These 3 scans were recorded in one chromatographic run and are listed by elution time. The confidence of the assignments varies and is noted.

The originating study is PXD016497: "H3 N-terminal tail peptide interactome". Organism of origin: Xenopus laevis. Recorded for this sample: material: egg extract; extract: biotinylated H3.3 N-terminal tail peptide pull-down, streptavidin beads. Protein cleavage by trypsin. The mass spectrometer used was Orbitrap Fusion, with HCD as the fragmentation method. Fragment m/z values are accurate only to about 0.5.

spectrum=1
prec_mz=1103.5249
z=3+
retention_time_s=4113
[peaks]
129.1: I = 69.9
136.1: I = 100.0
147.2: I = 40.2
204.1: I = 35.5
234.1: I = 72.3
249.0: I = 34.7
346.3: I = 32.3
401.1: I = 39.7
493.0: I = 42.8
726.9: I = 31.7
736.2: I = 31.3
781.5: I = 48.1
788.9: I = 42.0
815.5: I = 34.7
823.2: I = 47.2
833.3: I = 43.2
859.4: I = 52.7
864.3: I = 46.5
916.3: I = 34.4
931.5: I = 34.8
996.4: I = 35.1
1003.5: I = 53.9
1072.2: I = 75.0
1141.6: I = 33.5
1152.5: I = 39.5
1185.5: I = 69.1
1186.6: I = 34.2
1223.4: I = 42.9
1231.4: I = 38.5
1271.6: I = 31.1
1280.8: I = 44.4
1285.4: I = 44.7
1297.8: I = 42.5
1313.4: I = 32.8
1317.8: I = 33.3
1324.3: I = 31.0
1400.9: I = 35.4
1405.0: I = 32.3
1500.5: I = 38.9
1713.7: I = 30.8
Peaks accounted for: 136.1 -> imm Y, 147.2 -> y1, 234.1 -> y2, 249.0 -> a2, 493.0 -> b4, 823.2 -> y7, 833.3 -> b16++, 1185.5 -> y10, 1186.6 -> y10 isotope, 1313.4 -> y11, 1713.7 -> y15
Best hit: YLSEVASGDSKQETVANSQQAYQEAFEISK with an M+1 precursor
ID confidence: probable
Protein: 14-3-3 protein beta/alpha-B (ywhab-b, Q8AVQ3) | Observed mass: 3307.553 Da (M+1 peak)

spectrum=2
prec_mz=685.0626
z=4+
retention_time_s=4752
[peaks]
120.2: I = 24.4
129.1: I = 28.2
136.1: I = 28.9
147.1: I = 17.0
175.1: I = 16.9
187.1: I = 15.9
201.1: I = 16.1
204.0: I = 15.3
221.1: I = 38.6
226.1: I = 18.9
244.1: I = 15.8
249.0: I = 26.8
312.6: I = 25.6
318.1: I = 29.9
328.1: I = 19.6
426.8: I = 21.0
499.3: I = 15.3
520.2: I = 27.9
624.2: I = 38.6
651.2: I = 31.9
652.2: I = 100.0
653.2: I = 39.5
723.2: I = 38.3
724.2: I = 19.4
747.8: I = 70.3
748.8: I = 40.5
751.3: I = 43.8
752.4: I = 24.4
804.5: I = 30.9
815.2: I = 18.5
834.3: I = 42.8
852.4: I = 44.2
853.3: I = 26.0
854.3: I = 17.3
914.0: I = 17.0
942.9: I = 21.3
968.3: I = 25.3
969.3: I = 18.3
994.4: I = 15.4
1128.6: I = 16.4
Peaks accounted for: 129.1 -> y1-H2O, 147.1 -> y1, 187.1 -> y2-NH3, 204.0 -> y2, 226.1 -> b2-H2O, 244.1 -> b2, 318.1 -> y3, 426.8 -> b8++, 520.2 -> y5, 624.2 -> a6, 651.2 -> y6, 652.2 -> b6, 653.2 -> b6 isotope, 747.8 -> y14++, 751.3 -> b7, 752.4 -> b7 isotope, 804.5 -> y15++, 834.3 -> b8-H2O, 852.4 -> b8, 853.3 -> y8, 854.3 -> y8 isotope, 942.9 -> y17++ or b17++, 968.3 -> y9, 969.3 -> y9 isotope, 1128.6 -> b10
Best hit: SRGFGFVTFENPDDAKDAMMAMNGK with an M+1 precursor
ID confidence: confident
Observed mass: 2736.221 Da (M+1 peak)

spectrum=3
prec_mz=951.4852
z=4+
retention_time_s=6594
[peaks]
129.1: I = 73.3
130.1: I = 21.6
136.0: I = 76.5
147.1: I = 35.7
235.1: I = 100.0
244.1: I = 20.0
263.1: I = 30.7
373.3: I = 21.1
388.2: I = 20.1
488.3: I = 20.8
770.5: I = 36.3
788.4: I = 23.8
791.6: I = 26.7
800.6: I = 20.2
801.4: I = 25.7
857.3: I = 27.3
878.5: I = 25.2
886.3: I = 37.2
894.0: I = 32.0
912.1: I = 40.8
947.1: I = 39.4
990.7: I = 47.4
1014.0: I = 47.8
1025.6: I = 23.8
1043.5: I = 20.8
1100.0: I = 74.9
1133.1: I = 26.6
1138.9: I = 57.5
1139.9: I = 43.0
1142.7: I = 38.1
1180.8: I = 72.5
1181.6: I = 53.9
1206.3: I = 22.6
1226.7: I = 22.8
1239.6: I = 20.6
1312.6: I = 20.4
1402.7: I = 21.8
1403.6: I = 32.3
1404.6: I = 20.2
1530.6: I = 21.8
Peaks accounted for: 129.1 -> y1-H2O, 136.0 -> imm Y, 147.1 -> y1, 235.1 -> a2, 263.1 -> b2, 388.2 -> y3, 488.3 -> b4-H2O, 770.5 -> y12++, 878.5 -> y7, 912.1 -> y14++, 947.1 -> p-H2O++++, 990.7 -> b18++, 1014.0 -> b26+++, 1025.6 -> y8, 1100.0 -> y28+++, 1138.9 -> b29+++, 1142.7 -> y29+++, 1180.8 -> y30+++, 1226.7 -> b12-NH3, 1239.6 -> y10, 1402.7 -> y11
Best hit: YVDQGGNKRPGAFAIYLEPWHYDVFDFLDLKK with an M+1 precursor
ID confidence: likely
Other candidates: YVDQGGN[Deamidated]KRPGAFAIYLEPWHYDVFDFLDLKK, unlikely
Observed mass: 3801.912 Da (M+1 peak)